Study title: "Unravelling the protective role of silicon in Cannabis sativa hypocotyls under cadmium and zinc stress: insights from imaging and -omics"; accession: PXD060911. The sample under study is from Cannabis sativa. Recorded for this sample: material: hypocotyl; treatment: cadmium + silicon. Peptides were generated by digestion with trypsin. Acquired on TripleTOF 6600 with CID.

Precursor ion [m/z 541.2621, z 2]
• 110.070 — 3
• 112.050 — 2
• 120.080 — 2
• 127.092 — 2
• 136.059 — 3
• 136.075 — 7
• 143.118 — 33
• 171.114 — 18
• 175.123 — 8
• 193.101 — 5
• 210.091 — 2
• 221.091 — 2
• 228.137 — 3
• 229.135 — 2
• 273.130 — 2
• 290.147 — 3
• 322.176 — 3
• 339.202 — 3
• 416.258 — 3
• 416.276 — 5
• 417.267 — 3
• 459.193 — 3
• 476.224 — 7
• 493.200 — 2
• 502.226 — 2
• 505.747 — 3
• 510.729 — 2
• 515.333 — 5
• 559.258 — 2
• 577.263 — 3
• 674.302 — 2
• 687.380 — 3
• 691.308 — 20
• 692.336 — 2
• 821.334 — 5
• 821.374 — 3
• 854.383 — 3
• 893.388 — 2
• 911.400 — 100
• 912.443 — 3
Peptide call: AVGYNTWDR
Match confidence: firm
Calculated monoisotopic mass: 1080.4989 Da; Bond coverage: 7 of 8; Measured neutral mass: 1080.510 Da; Order not fixed by the main ion series: D8-R9
Peak labels: immonium Y = 136.075, a2 = 143.118, b2 = 171.114, int. GY = 221.091, b3 = 228.137, y2 = 290.147, y3-NH3 = 459.193, y3 = 476.224, y8^2 = 505.747, y4-H2O = 559.258, y4 = 577.263, y5-NH3 = 674.302, y5 = 691.308, y6 = 854.383, y7-H2O = 893.388, y7 = 911.400